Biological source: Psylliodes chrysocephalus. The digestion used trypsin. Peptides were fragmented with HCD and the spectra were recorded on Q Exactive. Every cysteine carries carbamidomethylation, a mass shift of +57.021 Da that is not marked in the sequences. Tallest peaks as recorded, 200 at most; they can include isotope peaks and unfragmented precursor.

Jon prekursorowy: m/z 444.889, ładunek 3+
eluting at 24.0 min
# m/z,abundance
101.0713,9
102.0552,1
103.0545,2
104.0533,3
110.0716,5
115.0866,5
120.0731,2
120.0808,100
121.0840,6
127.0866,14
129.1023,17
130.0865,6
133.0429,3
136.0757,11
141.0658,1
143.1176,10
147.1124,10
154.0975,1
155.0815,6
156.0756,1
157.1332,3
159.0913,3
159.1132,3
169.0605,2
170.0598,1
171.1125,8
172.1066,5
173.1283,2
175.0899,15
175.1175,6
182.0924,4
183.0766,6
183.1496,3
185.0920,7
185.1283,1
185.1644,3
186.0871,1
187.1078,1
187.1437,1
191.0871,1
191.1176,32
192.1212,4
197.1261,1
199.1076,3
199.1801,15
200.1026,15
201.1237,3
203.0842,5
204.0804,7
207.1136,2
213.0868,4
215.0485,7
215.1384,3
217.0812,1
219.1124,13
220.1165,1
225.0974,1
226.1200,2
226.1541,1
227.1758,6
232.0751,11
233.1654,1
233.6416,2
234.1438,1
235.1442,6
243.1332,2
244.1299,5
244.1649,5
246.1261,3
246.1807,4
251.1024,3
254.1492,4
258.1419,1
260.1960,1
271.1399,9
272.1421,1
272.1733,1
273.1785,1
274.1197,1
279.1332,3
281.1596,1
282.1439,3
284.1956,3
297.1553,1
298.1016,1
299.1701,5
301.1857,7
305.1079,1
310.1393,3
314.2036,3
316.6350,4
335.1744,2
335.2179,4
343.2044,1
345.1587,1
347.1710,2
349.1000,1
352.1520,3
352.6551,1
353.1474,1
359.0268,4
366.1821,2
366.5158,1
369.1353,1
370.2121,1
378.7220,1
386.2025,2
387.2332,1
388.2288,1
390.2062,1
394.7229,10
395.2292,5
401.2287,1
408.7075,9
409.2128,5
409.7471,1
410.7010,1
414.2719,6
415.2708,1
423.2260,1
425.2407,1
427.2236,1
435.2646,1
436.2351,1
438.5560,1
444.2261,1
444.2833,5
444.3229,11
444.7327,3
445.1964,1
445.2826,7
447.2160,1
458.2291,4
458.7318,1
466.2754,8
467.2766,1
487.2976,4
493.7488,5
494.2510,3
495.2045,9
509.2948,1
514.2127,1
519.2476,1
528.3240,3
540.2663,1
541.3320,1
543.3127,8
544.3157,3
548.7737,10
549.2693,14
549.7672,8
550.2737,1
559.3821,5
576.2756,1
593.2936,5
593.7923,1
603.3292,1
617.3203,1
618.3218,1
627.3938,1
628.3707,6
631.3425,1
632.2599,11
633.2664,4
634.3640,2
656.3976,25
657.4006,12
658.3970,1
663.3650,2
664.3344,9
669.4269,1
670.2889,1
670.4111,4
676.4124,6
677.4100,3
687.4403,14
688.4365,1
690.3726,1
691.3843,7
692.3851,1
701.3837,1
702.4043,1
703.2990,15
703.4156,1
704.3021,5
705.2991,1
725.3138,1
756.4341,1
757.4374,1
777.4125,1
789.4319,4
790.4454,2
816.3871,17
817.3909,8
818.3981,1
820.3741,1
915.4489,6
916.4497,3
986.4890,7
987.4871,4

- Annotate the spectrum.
  120.0808 F immonium; 191.1176 a2; 129.1023 y1-18; 816.3871 y7; 703.2990 y6; 549.2693 y10-17^2; 219.1124 b2; 632.2599 y5; 147.1124 y1; 101.0713 Q immonium; 495.2045 y4; 271.1399 internal-AQA; 549.7672 y10-17^2 M+1; 817.3909 y7 M+1; 986.4890 y9; 121.0840 F immonium M+1; 130.0865 y1-17; 915.4489 y8; 704.3021 y6 M+1; 110.0716 H immonium; 299.1701 internal-QAV; 493.7488 y9^2; 593.2936 y11^2; 316.6350 y5^2; 987.4871 y9 M+1; 633.2664 y5 M+1; 458.2291 y8^2; 192.1212 a2 M+1; 352.1520 y6^2; 104.0533 M immonium; 916.4497 y8 M+1; 494.2510 y9^2 M+1; 284.1956 internal-AVL; 133.0429 C(cam) immonium; 335.1744 y3; 347.1710 b3; 550.2737 y10-17^2 M+2; 818.3981 y7 M+2; 349.1000 internal-CGM; 519.2476 b10-18^2; 272.1421 internal-AQA M+1; 458.7318 y8^2 M+1; 220.1165 b2 M+1; 352.6551 y6^2 M+1; 369.1353 internal-AHC; 705.2991 y6 M+2; 593.7923 y11^2 M+1

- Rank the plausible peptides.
  FAQAVLAHCGMK - 0.99

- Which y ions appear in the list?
  y1, y3, y4, y5, y6, y7, y8, y9 and y11.

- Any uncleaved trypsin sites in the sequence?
  No missed cleavages.

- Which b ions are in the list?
  b2 and b3.

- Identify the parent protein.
  Luciferin 4-monooxygenase (PSYICH_LOCUS7509, A0A9P0CUF8), residues 119 to 130.